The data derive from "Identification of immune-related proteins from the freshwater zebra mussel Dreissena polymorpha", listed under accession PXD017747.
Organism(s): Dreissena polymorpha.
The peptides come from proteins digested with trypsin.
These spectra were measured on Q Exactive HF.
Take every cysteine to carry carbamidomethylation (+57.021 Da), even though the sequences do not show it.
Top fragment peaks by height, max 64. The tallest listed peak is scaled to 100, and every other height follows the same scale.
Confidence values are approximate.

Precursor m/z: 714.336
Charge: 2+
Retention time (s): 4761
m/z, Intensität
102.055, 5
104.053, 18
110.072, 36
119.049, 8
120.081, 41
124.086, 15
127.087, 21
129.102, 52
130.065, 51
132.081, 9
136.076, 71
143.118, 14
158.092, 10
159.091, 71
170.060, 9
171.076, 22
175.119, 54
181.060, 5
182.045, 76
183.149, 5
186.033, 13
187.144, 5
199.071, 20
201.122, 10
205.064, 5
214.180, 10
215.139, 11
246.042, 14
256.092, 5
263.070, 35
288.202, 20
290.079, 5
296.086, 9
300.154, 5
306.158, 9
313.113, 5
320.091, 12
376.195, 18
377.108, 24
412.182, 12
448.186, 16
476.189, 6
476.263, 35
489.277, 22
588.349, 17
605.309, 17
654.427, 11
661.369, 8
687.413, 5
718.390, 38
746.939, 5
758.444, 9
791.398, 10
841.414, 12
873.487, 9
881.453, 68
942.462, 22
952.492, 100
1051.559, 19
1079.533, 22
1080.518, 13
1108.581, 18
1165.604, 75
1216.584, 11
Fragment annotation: 102.06 [imm E] | 104.05 [imm M] | 136.08 [imm Y] | 158.09 [y1-NH3] | 175.12 [y1] | 199.07 [b2-CH4SO] | 205.06 [M(ox)G internal] | 256.09 [b3-CH4SO] | 263.07 [b2] | 300.15 [LEG internal] | 306.16 [y2] | 313.11 [b4-CH4SO] | 320.09 [b3] | 377.11 [b4] | 412.18 [b5-CH4SO] | 476.26 [y4] | 605.31 [y5] | 718.39 [y6] | 881.45 [y7] | 952.49 [y8] | 1051.56 [y9] | 1108.58 [y10] | 1165.60 [y11]
Potential peptides:
1. DM(ox)GGVAYLEGLMR, 0.99
Calculated mass: 1426.6585 Da | Share of listed intensity explained: 47% | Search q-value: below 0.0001 | Neutral mass: 1426.657 Da | Residues whose order the peaks leave open: D1-M2, G10-L11